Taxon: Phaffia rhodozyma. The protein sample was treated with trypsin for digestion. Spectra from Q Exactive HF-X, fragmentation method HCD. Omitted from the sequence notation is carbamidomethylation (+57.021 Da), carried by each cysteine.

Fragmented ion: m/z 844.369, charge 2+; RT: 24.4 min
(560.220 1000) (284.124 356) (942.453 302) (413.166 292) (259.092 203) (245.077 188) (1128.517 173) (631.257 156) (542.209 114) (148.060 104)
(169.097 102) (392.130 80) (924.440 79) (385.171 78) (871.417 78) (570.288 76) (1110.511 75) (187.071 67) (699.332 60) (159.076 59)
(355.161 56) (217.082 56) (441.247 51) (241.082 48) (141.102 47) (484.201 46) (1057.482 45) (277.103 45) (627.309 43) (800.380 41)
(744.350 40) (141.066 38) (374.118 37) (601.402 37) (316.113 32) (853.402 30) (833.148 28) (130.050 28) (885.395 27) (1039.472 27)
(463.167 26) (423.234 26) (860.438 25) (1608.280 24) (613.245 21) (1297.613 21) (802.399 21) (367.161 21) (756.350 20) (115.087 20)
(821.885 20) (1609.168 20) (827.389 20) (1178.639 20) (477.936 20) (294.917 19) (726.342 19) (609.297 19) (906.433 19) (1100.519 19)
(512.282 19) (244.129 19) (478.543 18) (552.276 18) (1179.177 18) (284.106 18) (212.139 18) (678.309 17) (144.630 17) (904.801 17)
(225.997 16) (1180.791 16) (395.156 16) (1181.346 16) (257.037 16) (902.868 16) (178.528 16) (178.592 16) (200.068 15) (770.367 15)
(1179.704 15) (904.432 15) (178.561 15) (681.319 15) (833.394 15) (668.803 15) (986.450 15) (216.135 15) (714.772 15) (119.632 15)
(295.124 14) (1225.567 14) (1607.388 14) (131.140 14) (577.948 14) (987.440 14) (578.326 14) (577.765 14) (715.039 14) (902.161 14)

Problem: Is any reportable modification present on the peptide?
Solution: Yes. Mods: a diglycine remnant of ubiquitin on K5.

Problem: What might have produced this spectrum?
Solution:
* GEPTK[GG]EETAAPADEE 0.99

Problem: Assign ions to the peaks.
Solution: y1-H2O at 130.050, int(AP-CO) at 141.102, y1 at 148.060, a2 at 159.076, int(AP) at 169.097, b2 at 187.071, int(DE-CO) at 217.082, int(TAA) at 244.129, int(DE) at 245.077, y2-H2O at 259.092, y2 at 277.103, b3 at 284.124, int(ADE) at 316.113, int(APAD) at 355.161, b4-H2O at 367.161, y3-H2O at 374.118, b4 at 385.171, y3 at 392.130, int(PADE) at 413.166, int(PTK[GG]-H2O) at 423.234, int(PTK[GG]) at 441.247, y4 at 463.167, y5-H2O at 542.209, y5 at 560.220, int(EPTK[GG]) at 570.288, b5-H2O at 609.297, y6-H2O at 613.245, b5 at 627.309, y6 at 631.257, int(PTK[GG]EE) at 699.332, b6 at 756.350, int(PTK[GG]EET) at 800.380, b7 at 885.395, b8 at 986.450, b9-H2O at 1039.472, b9 at 1057.482, a10 at 1100.519, b10-H2O at 1110.511, b10 at 1128.517, b11 at 1225.567